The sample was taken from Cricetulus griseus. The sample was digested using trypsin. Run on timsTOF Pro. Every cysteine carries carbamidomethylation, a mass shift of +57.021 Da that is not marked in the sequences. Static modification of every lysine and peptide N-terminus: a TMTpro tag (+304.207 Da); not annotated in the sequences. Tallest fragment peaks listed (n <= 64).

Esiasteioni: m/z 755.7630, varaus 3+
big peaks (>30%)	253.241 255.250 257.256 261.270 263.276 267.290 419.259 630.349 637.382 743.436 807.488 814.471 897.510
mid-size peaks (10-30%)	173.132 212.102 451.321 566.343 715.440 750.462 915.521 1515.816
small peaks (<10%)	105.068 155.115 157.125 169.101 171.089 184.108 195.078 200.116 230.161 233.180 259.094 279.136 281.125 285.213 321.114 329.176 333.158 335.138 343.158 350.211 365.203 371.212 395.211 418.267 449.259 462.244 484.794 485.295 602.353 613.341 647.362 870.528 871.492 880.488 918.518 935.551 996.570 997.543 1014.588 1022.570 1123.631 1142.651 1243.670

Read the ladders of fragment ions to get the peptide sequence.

The precursor at m/z 755.7630 with charge 3+ has a neutral mass of 2264.267 Da.

Starting from water plus a proton (19.018), the y series reads from the C-terminus:
y1 451.321: +432.303 = K(+304.21)
y2 566.343: +115.022 = D
y3 637.382: +71.039 = A
y4 750.462: +113.080 = L/I
y5 807.488: +57.026 = G
y6 935.551: +128.063 = Q
y7 1022.570: +87.019 = S
y8 1123.631: +101.061 = T
Last y -> MH+ (whole peptide): 1141.64 = a gap that this step does not resolve

From a start of one proton (1.007), the b ions read from the N-terminal end:
b1 419.259: +418.252 = N with the terminal +304.21
b3 630.349: +211.090 = possibly N + P (order not shown)
b4 743.436: +113.087 = L/I
b5 814.471: +71.035 = A
b6 915.521: +101.050 = T
b7 1014.588: +99.067 = V
b8 1142.651: +128.063 = Q
b? 1515.816: +373.165 = a gap that this step does not resolve

These singly charged ions give only part of the sequence: N(211.090 Da)LATVQTSQGLADK. L is written for L/I.

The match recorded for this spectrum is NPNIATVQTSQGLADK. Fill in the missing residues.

211.090 Da is PN, whose residues add up to 211.096.
Its calculated mass is 2264.262 Da, and the precursor gives 2264.267.

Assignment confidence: very high
Identified fragments: 419.259 b1 | 451.321 y1 | 566.343 y2 | 602.353 a3 | 630.349 b3 | 637.382 y3 | 715.440 a4 | 743.436 b4 | 750.462 y4 | 807.488 y5 | 814.471 b5 | 897.510 b6-H2O | 915.521 b6 | 918.518 y6-NH3 | 935.551 y6 | 996.570 b7-H2O | 1014.588 b7 | 1022.570 y7 | 1123.631 y8 | 1142.651 b8 | 1515.816 b12